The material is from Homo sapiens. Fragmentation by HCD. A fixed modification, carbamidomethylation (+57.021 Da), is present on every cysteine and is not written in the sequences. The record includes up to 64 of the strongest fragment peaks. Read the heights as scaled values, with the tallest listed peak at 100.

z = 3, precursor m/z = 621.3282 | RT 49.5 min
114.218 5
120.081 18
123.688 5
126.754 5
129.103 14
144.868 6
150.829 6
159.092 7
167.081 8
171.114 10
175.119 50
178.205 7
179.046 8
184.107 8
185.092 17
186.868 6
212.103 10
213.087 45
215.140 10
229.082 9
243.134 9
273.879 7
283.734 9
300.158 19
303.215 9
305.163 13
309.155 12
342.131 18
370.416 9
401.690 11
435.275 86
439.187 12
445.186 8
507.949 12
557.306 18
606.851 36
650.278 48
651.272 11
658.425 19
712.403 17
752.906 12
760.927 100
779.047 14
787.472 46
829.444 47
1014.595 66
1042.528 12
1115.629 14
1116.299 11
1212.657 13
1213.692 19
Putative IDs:
#1 PDEPPNPTNIEEILKR, firm, 99%
PTMs: none; Elemental formula: C81H132N22O28; Calculated monoisotopic mass: 1860.9581 Da; Precursor mass error: +2.5 ppm; Explained intensity: 55%; Bonds covered: 10 of 15; Measured neutral mass: 1860.963 Da; Residues the ladder does not order: P1-D2, P5-N6, N9-I10, E12-L14
Fragment ions: 760.93 y13(2+), 1014.60 y8, 175.12 y1, 650.28 b6, 787.47 y6, 213.09 b2, 606.85 y10(2+), 658.43 y5, 342.13 b3, 712.40 y12(2+), 185.09 a2, 1115.63 y9, 439.19 b4, 309.16 int PPN, 212.10 int PN, 215.14 int IE-CO, 303.22 y2, 243.13 int IE, 184.11 int PN-CO